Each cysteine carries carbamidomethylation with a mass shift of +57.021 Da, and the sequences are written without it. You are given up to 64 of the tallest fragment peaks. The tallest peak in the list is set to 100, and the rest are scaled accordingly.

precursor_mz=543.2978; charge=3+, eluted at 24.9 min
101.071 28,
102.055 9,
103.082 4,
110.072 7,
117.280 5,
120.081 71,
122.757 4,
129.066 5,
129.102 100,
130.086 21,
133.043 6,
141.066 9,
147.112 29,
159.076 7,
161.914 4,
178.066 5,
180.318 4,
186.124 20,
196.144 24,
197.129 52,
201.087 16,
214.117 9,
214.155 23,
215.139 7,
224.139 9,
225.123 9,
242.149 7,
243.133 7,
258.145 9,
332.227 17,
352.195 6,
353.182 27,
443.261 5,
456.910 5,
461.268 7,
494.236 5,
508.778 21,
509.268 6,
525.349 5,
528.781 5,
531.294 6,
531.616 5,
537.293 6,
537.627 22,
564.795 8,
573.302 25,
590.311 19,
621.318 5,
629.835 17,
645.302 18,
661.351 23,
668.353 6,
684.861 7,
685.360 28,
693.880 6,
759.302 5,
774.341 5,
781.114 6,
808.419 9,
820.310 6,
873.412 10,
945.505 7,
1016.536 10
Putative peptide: QLQLEAEEQRKQK (confident, 99%)
PTMs: none | Chemical formula: C68H118N22O24 | Calculated mass: 1626.8689 Da | Mass error: +1.6 ppm | Cleavages seen: 6 of 12 | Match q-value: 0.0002 | Protein match: Leucine-rich repeat-containing protein 47 (LRRC47, Q8N1G4) | Position in protein: 415-427 | Protein's organism: Homo sapiens
Ions assigned: y1 147.112, y7 945.505, y8 1016.536, y8^2 508.778, y9^2 573.302, y10^2 629.835, y11^2 693.880, b2 242.149, y1-H2O 129.102, y1-NH3 130.086, y2-NH3 258.145, y9-NH3^2 564.795, y10-NH3^2 621.318, y11-H2O^2 684.861, y11-NH3^2 685.360, b2-H2O 224.139, b2-NH3 225.123, b3-H2O 352.195, b3-NH3 353.182, b11-H2O^2 668.353, a1 101.071, a2 214.155, precursor-H2O^3 537.293, precursor-NH3^3 537.627, imm E 102.055
Likely interfering peptide: ADDKETCFAEEGKK (3+, m/z 543.25): y3 332.227, y4 461.268, y5 590.311, y6 661.351, y7 808.419, b7 820.310

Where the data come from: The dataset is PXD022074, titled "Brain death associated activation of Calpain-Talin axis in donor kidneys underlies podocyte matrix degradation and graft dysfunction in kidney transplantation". Organism of origin: Homo sapiens. Sample conditions: run type: fraction series; material: kidney cortex biopsy, pooled; fraction: gel slice 11. The proteins had been digested by trypsin. Data acquired on Q Exactive HF.